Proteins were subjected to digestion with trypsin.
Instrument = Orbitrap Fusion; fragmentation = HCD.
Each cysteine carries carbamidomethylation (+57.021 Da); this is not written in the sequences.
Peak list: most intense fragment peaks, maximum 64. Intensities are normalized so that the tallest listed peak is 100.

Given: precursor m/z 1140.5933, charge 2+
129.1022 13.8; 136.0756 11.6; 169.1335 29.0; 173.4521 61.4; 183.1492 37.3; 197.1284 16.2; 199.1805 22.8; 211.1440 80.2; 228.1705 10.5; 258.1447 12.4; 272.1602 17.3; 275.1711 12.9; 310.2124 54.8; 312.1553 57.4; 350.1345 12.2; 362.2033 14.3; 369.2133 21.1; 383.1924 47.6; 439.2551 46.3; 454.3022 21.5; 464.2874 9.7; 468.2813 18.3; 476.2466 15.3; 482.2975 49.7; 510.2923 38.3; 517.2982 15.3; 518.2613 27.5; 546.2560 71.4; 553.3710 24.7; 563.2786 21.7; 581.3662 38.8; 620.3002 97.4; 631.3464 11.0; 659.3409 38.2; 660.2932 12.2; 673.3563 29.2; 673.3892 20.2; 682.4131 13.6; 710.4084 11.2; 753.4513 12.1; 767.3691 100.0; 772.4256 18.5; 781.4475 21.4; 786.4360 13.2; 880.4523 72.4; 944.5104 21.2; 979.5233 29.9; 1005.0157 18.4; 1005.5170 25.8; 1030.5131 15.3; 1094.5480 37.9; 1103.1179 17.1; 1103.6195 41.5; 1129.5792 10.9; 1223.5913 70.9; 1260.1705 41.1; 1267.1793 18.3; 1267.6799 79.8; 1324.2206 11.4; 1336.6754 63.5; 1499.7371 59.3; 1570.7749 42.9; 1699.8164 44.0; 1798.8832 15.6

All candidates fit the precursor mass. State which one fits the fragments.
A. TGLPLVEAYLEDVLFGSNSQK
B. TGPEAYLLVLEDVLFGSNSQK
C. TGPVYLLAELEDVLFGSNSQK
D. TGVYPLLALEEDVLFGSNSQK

Option A, TGLPLVEAYLEDVLFGSNSQK. Per candidate, the matched b and y ions number 23 for A, 12 for B, 14 for C and 13 for D.

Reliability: 99%
Ion assignments:
275.1711: y2
362.2033: y3
476.2466: y4
563.2786: y5
620.3002: y6
767.3691: y7
880.4523: y8
979.5233: y9
1094.5480: y10
1223.5913: y11
1336.6754: y12
1499.7371: y13
1570.7749: y14
1699.8164: y15
1798.8832: y16
1005.0157: y18++
272.1602: b3
369.2133: b4
482.2975: b5
581.3662: b6
710.4084: b7
781.4475: b8
944.5104: b9
129.1022: y1-H2O
258.1447: y2-NH3
546.2560: y5-NH3
464.2874: b5-H2O
454.3022: a5
553.3710: a6
682.4131: a7
753.4513: a8
183.1492: LP-CO internal
211.1440: LP internal
310.2124: PLV internal
439.2551: PLVE internal
510.2923: PLVEA internal
673.3563: PLVEAY internal
136.0756: imm(Y)
1005.5170: y18++ 13C